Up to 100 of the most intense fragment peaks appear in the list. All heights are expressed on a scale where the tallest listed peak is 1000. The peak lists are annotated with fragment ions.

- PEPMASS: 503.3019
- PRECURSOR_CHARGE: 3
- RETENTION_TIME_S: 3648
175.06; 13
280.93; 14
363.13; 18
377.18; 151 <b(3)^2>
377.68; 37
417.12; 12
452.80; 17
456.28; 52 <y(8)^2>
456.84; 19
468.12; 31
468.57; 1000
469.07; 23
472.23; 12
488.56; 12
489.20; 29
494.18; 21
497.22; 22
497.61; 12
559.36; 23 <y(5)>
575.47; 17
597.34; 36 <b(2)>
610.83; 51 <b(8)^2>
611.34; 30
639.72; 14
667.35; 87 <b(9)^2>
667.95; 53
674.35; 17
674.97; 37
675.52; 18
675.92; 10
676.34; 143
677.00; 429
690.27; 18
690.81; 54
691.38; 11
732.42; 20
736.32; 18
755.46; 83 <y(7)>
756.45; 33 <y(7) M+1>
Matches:
1) [+304.2071]-YERPVSLALR (confidence 99%)
Modified residues: a TMTpro tag on the N-terminus | Molecular formula: C62[13C]7H115N17[15N]2O18 | Theoretical neutral mass: 1506.8843 Da | Error: -0.3 ppm | Explained intensity: 19% | From protein: Purple acid phosphatase/fibronectin domain protein (KY5_7861, A0A291QME8)

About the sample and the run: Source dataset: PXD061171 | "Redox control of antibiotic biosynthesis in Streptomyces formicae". Species sampled: Streptomyces formicae. Biomass from SFM agar (5 days, cellophane) lysed in SDS, chloroform/methanol precipitation, trypsin digestion in SDC, TMT16plex labelling, pooled, high-pH reversed-phase fractionation, LC-MS/MS on Orbitrap Eclipse. Recorded for this sample: material: whole-cell biomass; medium: SFM agar; time: 5 days growth. Digestion: trypsin. These are CID spectra acquired on Orbitrap Eclipse. Fragment m/z values are accurate only to about 0.5.